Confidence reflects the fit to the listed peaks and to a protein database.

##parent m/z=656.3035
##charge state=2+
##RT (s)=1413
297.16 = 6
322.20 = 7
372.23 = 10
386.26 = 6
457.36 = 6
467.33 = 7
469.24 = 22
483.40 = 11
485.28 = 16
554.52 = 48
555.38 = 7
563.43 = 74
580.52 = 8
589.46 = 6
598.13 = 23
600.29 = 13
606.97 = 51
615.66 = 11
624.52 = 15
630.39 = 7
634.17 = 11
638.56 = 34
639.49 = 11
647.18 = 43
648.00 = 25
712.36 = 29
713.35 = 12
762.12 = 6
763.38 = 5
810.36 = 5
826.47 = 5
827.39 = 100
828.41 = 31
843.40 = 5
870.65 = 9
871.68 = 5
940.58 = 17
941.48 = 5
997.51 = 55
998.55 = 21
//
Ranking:
1) VSQGIDNEFM(+15.99)R: almost certain
Mods: oxidation on M10; Intensity explained: 69%; Bond coverage: 8 of 10; From protein: Lactate utilization protein B (lutB, O07021); Precursor neutral mass: 1310.592 Da
Labelled peaks: {"827.39": "y6+", "563.43": "y9++", "997.51": "y8+", "606.97": "y10++", "647.18": "precursor-H2O++", "828.41": "y6+ iso1", "712.36": "y5+", "469.24": "y3+", "998.55": "y8+ iso1", "940.58": "y7+", "485.28": "b5+", "600.29": "b6+", "713.35": "y5+ iso1", "372.23": "b4+", "467.33": "b5-H2O+", "322.20": "y2+", "297.16": "b3-H2O+", "457.36": "a5+", "826.47": "b8-NH3+", "941.48": "y7+ iso1", "810.36": "y6-NH3+", "843.40": "b8+"}

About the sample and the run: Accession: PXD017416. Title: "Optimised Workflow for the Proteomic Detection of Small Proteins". The sample was taken from Bacillus subtilis subsp. subtilis str. 168. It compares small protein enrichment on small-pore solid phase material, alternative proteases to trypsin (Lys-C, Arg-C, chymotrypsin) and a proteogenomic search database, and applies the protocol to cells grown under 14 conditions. Digestion enzyme: trypsin. How were the ions fragmented? By CID. Fragment tolerance: 0.5 m/z.